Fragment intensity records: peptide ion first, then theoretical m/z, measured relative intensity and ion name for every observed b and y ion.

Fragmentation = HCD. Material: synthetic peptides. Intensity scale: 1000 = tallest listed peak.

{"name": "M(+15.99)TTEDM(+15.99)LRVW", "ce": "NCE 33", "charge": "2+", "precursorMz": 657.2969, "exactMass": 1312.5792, "mz_values": [205.097,249.090,304.166,350.138,460.267,505.718,533.255,573.351,720.386,835.413,964.456,1010.428,1065.503,1166.551], "intensity_values": [350,831,195,70,492,50,43,332,393,678,649,59,1000,225], "ann": ["y(1)","b(2)","y(2)","b(3)","y(3)","b(8)^2","y(8)^2","y(4)","y(5)","y(6)","y(7)","b(8)","y(8)","y(9)"]}

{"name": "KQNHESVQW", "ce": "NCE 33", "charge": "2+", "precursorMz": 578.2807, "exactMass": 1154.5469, "mz_values": [205.097,254.635,257.161,319.156,333.156,362.672,371.204,412.206,432.224,450.204,476.236,508.263,637.305,724.337,785.358,823.406,899.401,951.464,1027.459], "intensity_values": [585,12,31,135,242,542,58,451,19,34,685,254,318,306,32,1000,44,530,21], "ann": ["y(1)","b(4)^2","b(2)","b(5)^2","y(2)","b(6)^2","b(3)","b(7)^2","y(3)","y(7)^2","b(8)^2","b(4)","b(5)","b(6)","y(6)","b(7)","y(7)","b(8)","y(8)"]}

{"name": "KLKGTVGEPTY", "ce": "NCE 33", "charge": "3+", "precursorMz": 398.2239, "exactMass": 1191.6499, "mz_values": [182.081,242.186,283.129,314.213,342.724,370.281,380.182,407.245,427.303,455.771,528.350,627.419,684.440,813.483], "intensity_values": [1000,69,47,9,13,45,14,72,28,73,60,97,84,275], "ann": ["y(1)","b(2)","y(2)","b(6)^2","b(7)^2","b(3)","y(3)","b(8)^2","b(4)","b(9)^2","b(5)","b(6)","b(7)","b(8)"]}

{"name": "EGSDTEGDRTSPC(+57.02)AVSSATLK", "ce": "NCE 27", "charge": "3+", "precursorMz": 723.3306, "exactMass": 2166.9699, "mz_values": [147.113,187.071,260.197,274.103,361.245,389.130,432.282,490.178,517.271,519.314,560.787,568.229,606.346,619.221,689.361,696.770,732.289,746.875,775.386,839.907,890.431,936.482,947.944,991.460,1019.971,1033.535,1135.450], "intensity_values": [66,63,49,68,52,85,27,46,1000,86,77,46,398,20,103,37,43,102,997,749,551,128,222,185,57,346,148], "ann": ["y(1)","b(2)","y(2)","b(3)","y(3)","b(4)","y(4)","b(5)","y(10)^2","y(5)","y(11)^2","b(11)^2","y(6)","b(6)","y(13)^2","b(13)^2","b(14)^2","y(14)^2","y(15)^2","y(16)^2","y(17)^2","y(9)","y(18)^2","y(19)^2","y(20)^2","y(10)","b(11)"]}

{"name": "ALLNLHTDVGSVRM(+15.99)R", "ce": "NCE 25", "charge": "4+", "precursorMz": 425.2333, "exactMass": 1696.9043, "mz_values": [175.119,185.128,298.213,322.154,331.703,346.178,361.192,391.865,410.727,412.255,429.559,467.574,468.240,478.255,505.268,508.605,518.764,542.963,561.301,587.293,643.835,700.857,757.399,762.404,820.446], "intensity_values": [7,119,4,1,1,1,4,87,121,1,94,213,94,29,1000,6,135,125,1,199,84,56,2,1,2], "ann": ["y(1)","b(2)","b(3)","y(2)","b(6)^2","y(9)^3","y(6)^2","y(10)^3","y(7)^2","b(4)","y(11)^3","y(12)^3","y(8)^2","y(3)","y(13)^3","b(14)^3","y(9)^2","y(14)^3","b(11)^2","y(10)^2","y(11)^2","y(12)^2","y(13)^2","b(14)^2","y(7)"]}

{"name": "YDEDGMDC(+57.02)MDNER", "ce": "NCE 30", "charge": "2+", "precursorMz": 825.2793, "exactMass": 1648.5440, "mz_values": [175.119,279.098,304.162,408.140,418.204,523.167,533.231,564.199,621.713,664.272,686.234,824.303,939.329,1070.370,1127.391,1242.418,1371.461,1486.488], "intensity_values": [144,535,86,126,246,131,248,23,42,275,43,503,1000,298,684,457,235,162], "ann": ["y(1)","b(2)","y(2)","b(3)","y(3)","b(4)","y(4)","y(9)^2","y(10)^2","y(5)","y(11)^2","y(6)","y(7)","y(8)","y(9)","y(10)","y(11)","y(12)"]}

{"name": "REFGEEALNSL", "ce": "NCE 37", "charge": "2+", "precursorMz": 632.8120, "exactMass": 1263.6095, "mz_values": [132.102,219.134,286.151,333.177,374.667,410.185,433.219,490.241,619.283,748.326,819.363,932.447,1046.490,1133.522], "intensity_values": [149,296,25,37,21,16,64,50,272,922,1000,502,321,26], "ann": ["y(1)","y(2)","b(2)","y(3)","b(6)^2","b(7)^2","b(3)","b(4)","b(5)","b(6)","b(7)","b(8)","b(9)","b(10)"]}

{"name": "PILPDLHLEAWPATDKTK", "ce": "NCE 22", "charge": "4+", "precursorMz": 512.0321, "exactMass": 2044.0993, "mz_values": [147.113,188.631,211.144,296.669,324.228,380.714,393.729,450.271,491.282,503.940,514.792,536.308,550.311,574.633,592.330,612.328,630.335,643.351,663.367,727.396,760.420,861.446,1099.615], "intensity_values": [26,35,268,58,225,693,71,36,104,1000,70,383,445,242,504,492,161,472,201,38,181,92,44], "ann": ["y(1)","y(3)^2","b(2)","y(5)^2","b(3)","y(7)^2","b(7)^2","b(8)^2","y(4)","y(13)^3","b(9)^2","b(5)","b(10)^2","y(15)^3","y(5)","y(16)^3","y(11)^2","b(11)^2","y(6)","b(13)^2","y(7)","y(15)^2","b(10)"]}

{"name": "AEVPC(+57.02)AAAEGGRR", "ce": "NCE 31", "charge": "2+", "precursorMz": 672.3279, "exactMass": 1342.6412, "mz_values": [175.119,201.087,300.155,445.263,474.227,522.754,572.288,645.343,716.380,787.417,899.393,947.448,1044.500], "intensity_values": [108,315,47,122,29,1000,750,32,31,25,26,32,238], "ann": ["y(1)","b(2)","b(3)","y(4)","y(9)^2","y(10)^2","y(11)^2","y(6)","y(7)","y(8)","b(9)","y(9)","y(10)"]}